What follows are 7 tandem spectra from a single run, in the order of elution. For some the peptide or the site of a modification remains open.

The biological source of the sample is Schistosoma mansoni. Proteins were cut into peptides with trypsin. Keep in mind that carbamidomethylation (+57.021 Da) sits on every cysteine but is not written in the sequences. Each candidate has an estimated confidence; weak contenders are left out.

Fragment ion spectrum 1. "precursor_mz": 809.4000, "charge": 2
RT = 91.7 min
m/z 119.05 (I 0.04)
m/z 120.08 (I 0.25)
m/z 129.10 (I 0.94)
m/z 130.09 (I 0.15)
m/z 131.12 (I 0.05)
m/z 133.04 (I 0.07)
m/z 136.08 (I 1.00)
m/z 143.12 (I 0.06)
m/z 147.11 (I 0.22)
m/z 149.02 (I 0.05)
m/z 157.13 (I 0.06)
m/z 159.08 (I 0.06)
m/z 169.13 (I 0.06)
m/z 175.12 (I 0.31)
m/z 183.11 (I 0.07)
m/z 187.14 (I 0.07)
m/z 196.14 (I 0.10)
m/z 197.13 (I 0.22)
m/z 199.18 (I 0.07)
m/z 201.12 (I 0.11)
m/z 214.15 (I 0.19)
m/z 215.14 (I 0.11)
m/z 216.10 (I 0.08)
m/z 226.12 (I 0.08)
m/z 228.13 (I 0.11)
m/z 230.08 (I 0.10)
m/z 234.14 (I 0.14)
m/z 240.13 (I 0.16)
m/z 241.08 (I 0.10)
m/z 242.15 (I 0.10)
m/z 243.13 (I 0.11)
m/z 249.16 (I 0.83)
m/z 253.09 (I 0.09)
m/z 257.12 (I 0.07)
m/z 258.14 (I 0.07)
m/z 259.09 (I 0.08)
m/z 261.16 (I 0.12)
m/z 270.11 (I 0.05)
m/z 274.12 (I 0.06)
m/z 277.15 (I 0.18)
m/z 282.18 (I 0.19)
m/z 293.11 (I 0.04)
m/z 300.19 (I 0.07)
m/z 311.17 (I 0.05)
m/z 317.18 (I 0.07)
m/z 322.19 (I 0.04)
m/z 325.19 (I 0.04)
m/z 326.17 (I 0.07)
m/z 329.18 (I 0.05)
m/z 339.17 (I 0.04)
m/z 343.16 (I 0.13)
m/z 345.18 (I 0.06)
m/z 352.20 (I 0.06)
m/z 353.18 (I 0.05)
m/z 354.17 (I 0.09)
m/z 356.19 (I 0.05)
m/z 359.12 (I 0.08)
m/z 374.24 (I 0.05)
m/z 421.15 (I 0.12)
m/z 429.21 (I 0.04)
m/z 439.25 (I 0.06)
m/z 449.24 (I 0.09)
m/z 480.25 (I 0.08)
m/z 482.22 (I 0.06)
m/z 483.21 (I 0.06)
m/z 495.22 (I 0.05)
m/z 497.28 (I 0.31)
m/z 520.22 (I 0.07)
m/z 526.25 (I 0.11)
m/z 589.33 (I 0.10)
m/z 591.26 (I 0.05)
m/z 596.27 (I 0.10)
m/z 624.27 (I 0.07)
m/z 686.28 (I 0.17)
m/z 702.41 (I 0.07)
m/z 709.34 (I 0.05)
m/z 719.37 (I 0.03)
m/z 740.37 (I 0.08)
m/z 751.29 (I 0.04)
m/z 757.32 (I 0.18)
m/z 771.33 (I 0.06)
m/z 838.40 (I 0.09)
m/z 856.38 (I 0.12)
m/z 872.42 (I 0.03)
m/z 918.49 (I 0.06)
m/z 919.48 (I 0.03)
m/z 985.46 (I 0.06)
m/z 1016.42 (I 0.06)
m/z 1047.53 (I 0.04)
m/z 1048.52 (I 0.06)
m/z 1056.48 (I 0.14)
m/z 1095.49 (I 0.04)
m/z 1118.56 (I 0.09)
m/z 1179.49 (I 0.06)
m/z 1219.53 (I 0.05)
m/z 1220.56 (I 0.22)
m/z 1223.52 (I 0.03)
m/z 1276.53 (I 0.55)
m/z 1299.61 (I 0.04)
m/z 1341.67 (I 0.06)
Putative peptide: QLEEAESQ(+0.98)LSQLNK
Probability: 90%
Explained intensity: 20%
Ion assignments: y1-18 (129.10); y1-17 (130.09); y1 (147.11); a2 (214.15); b2 (242.15); y2 (261.16); b3-18 (353.18); b3-17 (354.17); y3 (374.24); b4-18 (482.22); b4-17 (483.21); y5 (589.33); y6 (702.41); y8 (918.49); y9 (1047.53); y10 (1118.56)

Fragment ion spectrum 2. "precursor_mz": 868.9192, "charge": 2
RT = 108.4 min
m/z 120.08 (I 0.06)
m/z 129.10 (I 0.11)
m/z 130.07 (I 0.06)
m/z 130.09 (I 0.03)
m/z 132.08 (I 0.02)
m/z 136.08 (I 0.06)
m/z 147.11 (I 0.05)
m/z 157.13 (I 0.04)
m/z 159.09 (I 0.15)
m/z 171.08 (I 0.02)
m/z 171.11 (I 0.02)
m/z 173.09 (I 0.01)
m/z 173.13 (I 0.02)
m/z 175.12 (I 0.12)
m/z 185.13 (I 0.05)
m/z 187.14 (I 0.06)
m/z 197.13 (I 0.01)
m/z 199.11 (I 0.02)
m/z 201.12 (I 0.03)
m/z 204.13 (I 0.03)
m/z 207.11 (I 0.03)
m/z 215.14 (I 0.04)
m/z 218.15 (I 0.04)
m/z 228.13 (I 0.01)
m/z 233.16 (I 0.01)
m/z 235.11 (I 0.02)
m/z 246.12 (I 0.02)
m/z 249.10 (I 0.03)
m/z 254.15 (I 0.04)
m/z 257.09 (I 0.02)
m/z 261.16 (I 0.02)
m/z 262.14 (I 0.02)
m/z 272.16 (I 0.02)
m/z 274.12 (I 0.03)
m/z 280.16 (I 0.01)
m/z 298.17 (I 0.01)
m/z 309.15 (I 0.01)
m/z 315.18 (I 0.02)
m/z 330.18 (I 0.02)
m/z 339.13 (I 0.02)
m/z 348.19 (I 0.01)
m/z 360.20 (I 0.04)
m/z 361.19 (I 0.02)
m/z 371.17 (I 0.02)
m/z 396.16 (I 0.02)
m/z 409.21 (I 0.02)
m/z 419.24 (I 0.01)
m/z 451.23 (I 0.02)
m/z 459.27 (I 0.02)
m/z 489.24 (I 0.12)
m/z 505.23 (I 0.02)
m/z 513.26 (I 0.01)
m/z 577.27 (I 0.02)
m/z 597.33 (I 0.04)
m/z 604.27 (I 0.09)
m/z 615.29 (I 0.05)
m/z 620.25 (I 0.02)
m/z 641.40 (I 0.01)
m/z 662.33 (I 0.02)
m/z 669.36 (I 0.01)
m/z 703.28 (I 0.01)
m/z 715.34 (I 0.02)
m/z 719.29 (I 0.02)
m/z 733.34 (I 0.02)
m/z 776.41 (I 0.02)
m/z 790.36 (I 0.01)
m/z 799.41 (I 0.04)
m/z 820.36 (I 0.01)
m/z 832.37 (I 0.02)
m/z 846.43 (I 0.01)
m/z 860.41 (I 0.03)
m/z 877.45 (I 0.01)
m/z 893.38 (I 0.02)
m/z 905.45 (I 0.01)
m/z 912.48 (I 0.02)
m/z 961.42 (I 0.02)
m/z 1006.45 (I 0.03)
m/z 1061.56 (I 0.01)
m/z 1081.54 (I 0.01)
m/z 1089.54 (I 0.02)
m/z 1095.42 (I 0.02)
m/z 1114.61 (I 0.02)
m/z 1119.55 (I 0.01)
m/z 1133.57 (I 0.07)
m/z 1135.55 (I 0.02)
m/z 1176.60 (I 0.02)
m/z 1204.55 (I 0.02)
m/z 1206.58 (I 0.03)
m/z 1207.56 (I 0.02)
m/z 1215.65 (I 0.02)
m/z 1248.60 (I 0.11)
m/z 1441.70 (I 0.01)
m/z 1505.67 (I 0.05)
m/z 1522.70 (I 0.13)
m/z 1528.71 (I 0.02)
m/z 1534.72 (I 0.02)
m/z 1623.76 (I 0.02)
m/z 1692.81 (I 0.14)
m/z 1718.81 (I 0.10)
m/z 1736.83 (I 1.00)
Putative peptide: ITPTVIEEIDDENAR, carrying a sodium ion in place of a proton (+21.982 Da) at an undetermined site
Probability: 90%
Ion assignments: y1 (175.12); a2 (187.14); b2-18 (197.13); b2 (215.14); internal PTV-18 (280.16); internal PTV (298.17); y3 (360.20); y4 (489.24); y5 (604.27); y6 (719.29); b7 (776.41); y7 (832.37); p-17^2+ (860.41); b8 (905.45); y8 (961.42); y9-17 (1095.42); b10 (1133.57); b11 (1248.60); y13-17 (1505.67); y13 (1522.70); y14 (1623.76); p (1736.83)

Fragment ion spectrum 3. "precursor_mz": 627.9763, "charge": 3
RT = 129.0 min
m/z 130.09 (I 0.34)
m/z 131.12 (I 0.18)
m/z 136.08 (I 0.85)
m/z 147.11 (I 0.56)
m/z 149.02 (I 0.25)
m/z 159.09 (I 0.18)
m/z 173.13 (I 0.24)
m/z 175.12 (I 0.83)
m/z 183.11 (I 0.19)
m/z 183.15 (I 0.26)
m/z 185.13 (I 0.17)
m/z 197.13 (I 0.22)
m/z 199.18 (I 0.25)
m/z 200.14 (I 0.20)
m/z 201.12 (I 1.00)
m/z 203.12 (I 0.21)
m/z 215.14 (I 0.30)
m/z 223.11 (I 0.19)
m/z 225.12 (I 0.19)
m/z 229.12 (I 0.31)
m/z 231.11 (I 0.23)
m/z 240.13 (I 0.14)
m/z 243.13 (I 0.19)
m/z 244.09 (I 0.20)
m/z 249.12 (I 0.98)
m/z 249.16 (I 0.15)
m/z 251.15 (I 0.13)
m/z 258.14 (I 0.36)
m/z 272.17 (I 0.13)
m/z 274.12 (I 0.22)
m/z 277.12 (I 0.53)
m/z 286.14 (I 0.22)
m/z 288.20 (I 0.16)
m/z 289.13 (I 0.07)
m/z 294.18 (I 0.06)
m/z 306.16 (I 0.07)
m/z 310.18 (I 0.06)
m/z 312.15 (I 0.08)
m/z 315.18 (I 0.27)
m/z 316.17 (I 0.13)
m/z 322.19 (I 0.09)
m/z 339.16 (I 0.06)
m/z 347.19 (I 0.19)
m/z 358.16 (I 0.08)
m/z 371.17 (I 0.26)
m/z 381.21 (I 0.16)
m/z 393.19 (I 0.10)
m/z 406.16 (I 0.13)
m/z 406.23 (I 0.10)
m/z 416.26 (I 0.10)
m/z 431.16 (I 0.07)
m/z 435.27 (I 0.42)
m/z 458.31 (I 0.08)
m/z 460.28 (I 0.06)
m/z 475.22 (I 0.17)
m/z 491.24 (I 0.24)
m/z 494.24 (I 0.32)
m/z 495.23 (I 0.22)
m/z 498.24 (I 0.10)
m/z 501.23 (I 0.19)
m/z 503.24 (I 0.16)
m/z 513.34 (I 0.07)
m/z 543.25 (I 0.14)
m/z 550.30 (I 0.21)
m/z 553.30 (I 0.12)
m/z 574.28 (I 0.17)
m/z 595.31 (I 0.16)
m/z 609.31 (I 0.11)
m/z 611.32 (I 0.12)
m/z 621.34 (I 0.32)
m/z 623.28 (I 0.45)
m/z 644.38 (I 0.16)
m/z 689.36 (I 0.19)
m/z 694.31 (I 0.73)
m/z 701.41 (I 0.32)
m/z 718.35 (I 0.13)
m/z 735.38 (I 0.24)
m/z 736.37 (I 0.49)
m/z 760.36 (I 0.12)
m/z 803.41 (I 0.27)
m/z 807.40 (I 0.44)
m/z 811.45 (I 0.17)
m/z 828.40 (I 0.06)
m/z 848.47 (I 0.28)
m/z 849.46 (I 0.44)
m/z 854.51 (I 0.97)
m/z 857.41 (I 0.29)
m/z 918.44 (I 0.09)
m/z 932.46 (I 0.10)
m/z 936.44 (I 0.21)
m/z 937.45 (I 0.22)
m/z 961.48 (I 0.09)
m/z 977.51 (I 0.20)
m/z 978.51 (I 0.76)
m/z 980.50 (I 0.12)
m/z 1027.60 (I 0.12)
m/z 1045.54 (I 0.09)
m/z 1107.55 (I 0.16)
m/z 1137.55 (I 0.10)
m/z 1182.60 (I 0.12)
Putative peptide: LQNEVDHLEDDLLAEK at M+1
Probability: 40%
Runners-up: LQ(+0.98)NEVDHLEDDLLAEK, 30%; LQN(+0.98)EVDHLEDDLLAEK, 20%
Ion assignments under the best match: y1-17 (130.09); y1 (147.11); b2-17 (225.12); y2-18 (258.14); b3-17 (339.16); y3 (347.19); y4 (460.28); y7 (803.41); y8 (932.46); y9 (1045.54); y10 (1182.60)

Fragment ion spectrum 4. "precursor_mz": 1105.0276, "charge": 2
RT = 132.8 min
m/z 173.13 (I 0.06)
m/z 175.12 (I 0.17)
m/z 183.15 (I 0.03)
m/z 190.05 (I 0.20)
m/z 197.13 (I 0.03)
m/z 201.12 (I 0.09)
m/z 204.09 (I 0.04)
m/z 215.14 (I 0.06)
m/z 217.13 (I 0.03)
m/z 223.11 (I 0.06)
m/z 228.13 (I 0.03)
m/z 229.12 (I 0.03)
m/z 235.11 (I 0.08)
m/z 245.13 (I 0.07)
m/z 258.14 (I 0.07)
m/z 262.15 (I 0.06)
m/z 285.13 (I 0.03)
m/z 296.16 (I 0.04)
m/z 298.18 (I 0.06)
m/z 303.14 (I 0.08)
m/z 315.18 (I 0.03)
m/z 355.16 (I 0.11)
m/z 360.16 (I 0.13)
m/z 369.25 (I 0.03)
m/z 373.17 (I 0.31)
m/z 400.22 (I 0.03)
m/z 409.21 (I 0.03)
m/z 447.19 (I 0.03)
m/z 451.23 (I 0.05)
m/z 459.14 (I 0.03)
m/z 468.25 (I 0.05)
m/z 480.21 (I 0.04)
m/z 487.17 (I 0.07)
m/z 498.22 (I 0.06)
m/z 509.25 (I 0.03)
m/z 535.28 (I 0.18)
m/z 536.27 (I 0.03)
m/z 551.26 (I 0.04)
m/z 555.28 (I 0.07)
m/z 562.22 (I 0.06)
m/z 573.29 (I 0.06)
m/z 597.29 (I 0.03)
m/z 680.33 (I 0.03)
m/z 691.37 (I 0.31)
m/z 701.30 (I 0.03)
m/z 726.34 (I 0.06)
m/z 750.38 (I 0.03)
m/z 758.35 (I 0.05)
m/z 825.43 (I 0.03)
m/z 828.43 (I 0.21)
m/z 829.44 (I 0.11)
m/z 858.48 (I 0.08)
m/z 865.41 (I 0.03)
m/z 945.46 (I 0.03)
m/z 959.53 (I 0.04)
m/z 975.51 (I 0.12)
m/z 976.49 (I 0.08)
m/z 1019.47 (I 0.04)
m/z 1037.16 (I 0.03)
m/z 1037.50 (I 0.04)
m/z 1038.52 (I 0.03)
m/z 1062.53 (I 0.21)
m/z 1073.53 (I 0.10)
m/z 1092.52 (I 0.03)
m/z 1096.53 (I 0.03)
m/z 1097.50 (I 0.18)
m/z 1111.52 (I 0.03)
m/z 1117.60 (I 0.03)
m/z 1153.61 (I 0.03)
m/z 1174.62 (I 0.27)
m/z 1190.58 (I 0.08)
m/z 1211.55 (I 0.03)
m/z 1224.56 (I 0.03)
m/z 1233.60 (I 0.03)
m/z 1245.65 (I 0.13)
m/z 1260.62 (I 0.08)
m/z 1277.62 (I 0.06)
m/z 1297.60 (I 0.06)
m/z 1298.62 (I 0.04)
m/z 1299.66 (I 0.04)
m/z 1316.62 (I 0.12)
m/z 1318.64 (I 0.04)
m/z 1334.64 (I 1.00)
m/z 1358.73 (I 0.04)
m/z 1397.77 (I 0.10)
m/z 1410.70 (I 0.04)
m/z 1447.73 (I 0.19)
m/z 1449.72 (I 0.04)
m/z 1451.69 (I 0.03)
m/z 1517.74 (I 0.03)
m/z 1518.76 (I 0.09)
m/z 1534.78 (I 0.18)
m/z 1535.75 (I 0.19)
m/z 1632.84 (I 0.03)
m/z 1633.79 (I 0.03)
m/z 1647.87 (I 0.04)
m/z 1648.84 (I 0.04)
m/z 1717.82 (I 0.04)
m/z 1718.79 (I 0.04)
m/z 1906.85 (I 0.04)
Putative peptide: (+43.01)-M(+15.99)LGSNLSIGSQSFHGVSSVSR
Probability: 85%
Explained intensity: 45%
Ion assignments: internal LS-28 (173.13); y1 (175.12); internal LS (201.12); internal NL (228.13); internal SF (235.11); y2-17 (245.13); internal LGS (258.14); y2 (262.15); internal FH (285.13); y5 (535.28); b5 (562.22); y7 (691.37); y8 (828.43); y9 (975.51); b10 (1019.47); y10 (1062.53); p-17^2+ (1096.53); y11 (1190.58); y12-17 (1260.62); y12 (1277.62); y13-18 (1316.62); y13 (1334.64); y14 (1447.73); y15-17 (1517.74); y15 (1534.78); y16 (1647.87)

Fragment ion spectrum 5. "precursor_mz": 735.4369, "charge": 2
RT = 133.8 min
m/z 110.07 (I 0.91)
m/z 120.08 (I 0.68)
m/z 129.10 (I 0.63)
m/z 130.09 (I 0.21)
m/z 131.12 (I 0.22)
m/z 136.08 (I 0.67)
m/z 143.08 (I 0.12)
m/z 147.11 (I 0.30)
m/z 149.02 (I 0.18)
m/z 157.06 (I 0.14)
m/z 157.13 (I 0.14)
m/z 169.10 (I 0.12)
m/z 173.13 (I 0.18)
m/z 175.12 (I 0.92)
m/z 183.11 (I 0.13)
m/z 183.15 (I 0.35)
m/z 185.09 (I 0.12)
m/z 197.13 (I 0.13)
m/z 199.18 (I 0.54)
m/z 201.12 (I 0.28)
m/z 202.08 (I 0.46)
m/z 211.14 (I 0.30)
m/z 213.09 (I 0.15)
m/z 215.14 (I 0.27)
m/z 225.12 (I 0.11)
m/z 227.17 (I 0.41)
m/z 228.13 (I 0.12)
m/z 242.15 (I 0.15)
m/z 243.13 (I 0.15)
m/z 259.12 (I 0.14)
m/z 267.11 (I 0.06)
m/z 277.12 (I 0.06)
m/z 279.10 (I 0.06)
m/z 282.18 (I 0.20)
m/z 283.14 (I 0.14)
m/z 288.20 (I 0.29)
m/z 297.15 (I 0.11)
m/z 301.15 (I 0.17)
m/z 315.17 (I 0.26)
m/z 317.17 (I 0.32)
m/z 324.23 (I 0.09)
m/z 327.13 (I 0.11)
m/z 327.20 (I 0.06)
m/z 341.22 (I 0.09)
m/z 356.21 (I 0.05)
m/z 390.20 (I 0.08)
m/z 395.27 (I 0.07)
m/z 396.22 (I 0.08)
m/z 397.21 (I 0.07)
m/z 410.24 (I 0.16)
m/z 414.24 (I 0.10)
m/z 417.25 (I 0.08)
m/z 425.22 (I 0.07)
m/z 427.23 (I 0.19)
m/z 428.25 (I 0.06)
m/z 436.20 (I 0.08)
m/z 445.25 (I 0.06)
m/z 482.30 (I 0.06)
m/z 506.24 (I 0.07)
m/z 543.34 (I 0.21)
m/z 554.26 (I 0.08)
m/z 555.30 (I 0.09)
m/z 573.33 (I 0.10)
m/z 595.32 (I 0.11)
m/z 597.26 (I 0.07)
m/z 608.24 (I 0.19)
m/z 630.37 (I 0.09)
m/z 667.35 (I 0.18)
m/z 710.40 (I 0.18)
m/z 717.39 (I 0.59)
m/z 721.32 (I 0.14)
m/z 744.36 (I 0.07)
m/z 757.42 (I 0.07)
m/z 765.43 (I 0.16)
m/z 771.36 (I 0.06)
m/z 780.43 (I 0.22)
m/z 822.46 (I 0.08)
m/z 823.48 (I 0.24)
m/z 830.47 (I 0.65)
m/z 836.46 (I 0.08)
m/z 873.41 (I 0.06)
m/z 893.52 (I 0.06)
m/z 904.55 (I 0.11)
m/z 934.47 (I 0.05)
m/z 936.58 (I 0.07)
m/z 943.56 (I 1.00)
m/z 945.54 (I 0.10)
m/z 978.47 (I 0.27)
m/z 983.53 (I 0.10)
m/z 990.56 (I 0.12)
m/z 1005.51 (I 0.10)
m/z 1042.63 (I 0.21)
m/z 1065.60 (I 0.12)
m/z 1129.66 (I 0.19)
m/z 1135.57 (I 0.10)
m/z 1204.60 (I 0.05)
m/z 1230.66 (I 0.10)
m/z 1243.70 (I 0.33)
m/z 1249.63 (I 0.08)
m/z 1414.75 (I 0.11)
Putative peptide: ILNSVLLS(+27.99)NVEIK
Probability: 85%
Explained intensity: 28%
Ion assignments: y1-18 (129.10); y1-17 (130.09); y1 (147.11); a2 (199.18); b2 (227.17); internal NSV (301.15); b3 (341.22); b4-18 (410.24); b4 (428.25); y6 (717.39); y7 (830.47); y8 (943.56); y9 (1042.63); y10 (1129.66); y11 (1243.70)

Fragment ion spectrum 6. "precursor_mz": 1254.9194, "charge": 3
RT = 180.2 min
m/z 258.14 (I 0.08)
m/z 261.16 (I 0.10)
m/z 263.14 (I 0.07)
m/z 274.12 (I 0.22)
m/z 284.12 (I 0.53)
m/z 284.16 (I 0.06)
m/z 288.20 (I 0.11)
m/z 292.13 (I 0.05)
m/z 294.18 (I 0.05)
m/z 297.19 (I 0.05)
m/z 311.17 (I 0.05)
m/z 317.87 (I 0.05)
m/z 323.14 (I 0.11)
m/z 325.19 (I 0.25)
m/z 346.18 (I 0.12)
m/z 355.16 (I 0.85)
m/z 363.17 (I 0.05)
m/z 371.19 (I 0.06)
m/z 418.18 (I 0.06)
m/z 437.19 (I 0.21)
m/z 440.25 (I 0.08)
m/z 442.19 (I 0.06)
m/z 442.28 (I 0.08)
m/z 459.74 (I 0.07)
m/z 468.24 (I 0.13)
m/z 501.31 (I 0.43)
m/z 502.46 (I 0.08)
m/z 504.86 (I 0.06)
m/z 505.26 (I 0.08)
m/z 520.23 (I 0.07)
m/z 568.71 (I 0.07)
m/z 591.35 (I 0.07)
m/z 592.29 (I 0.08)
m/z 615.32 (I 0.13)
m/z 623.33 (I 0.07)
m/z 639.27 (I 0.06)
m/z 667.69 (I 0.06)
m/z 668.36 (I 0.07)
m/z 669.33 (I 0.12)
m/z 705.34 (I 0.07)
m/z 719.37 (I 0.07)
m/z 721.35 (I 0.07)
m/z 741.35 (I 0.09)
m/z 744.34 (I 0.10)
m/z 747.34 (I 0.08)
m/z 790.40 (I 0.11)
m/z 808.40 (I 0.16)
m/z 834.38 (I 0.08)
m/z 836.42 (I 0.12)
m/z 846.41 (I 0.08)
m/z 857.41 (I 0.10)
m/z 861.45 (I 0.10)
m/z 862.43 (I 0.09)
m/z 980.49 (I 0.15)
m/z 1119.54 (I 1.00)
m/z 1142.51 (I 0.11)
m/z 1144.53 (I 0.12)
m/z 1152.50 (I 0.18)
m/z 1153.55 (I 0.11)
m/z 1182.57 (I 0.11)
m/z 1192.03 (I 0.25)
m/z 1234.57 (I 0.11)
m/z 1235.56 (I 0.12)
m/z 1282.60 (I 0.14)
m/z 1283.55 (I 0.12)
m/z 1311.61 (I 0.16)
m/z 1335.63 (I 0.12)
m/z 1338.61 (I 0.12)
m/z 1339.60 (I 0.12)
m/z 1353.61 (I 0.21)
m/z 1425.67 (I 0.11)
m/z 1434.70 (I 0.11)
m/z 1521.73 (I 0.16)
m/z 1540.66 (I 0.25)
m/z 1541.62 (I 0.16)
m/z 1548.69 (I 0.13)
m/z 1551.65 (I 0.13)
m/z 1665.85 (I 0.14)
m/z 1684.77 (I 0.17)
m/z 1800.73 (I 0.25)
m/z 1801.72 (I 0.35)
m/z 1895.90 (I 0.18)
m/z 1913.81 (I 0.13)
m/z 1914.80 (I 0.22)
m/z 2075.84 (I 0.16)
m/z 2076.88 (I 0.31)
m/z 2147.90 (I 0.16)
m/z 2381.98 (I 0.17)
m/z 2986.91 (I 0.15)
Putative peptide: unidentified

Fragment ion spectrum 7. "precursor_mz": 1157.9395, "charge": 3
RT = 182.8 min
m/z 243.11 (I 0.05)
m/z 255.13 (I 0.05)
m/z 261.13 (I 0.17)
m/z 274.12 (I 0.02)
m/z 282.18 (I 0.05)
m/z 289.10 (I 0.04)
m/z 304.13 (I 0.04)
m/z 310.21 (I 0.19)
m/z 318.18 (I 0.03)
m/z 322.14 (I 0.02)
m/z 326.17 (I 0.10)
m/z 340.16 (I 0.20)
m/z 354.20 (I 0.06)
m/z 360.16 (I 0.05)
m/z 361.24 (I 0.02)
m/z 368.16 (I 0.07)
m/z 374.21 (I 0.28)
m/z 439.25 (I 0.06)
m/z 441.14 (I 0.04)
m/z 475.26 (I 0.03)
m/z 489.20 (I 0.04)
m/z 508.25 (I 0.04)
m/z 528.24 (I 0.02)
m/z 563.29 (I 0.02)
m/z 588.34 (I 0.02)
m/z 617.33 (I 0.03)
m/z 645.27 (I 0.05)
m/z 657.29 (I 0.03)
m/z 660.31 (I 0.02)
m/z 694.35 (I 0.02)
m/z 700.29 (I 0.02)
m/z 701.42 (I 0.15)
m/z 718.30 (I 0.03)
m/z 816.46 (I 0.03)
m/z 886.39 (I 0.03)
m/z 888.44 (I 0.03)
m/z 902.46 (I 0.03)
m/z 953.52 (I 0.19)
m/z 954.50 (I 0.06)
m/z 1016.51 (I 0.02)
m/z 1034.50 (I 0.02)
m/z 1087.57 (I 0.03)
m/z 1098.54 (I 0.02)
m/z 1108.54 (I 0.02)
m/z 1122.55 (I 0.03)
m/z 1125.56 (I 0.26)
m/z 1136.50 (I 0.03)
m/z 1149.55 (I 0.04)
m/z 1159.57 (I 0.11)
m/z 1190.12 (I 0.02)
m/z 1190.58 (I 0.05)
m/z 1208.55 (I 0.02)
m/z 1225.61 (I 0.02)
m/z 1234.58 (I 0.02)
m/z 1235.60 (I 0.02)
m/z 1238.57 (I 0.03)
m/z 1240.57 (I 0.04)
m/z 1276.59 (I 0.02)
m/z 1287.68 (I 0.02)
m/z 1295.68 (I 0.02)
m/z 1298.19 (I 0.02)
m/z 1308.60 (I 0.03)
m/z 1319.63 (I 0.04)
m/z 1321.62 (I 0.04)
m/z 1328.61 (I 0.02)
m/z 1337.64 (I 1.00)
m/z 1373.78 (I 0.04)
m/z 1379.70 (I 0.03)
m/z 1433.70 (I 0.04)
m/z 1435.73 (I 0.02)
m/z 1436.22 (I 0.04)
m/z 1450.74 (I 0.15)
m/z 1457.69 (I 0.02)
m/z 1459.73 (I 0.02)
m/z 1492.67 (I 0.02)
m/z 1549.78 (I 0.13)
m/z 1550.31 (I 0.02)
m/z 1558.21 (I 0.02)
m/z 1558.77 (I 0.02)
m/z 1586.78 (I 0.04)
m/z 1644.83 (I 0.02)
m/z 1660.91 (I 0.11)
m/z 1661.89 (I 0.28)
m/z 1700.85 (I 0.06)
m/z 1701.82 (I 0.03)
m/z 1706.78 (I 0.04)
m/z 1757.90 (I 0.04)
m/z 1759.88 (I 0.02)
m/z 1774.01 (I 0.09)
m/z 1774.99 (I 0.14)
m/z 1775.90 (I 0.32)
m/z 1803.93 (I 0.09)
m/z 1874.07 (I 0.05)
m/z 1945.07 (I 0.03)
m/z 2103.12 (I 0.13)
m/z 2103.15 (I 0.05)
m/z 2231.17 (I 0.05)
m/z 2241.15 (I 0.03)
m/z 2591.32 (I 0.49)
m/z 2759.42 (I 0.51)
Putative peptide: unknown